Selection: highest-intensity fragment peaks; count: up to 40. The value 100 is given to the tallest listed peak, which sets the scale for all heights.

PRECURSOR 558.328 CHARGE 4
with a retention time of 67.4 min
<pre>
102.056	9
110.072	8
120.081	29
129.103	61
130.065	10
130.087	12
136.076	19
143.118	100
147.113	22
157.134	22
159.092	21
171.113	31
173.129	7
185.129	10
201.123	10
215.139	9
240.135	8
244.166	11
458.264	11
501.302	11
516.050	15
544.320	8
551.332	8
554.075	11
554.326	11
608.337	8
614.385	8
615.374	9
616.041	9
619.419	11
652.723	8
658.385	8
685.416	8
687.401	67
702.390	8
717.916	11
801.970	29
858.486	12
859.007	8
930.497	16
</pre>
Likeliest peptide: GLSEKLPEKWESVKLLFVK (prob. 90%)
Modifications: none; Formula: C106H172N24O28; Organism: Homo sapiens; Neutral mass: 2229.283 Da; Order not fixed by the main ion series: G1-L2, K5-L6, P7-K14, L15-V18
Peak annotations:
  147.113 y1+ +K
  619.419 y5+
  801.970 y13++
  615.374 y15+++ +KL
  658.385 y16+++ +E
  687.401 y17+++ +S
  171.113 b2+ +GL
  129.103 y1-H2O+
  130.087 y1-NH3+
  240.135 b3-H2O+
  143.118 a2+
  554.075 prec-NH3++++
  173.129 int LS-CO
  201.123 int LS
  458.264 int LSEK
  102.056 imm(E)
  120.081 imm(F)
  159.092 imm(W)
  554.326 prec-NH3++++ 13C

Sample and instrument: Sample source (organism): Homo sapiens. Digestion enzyme: trypsin. MS2 fragmentation method: HCD.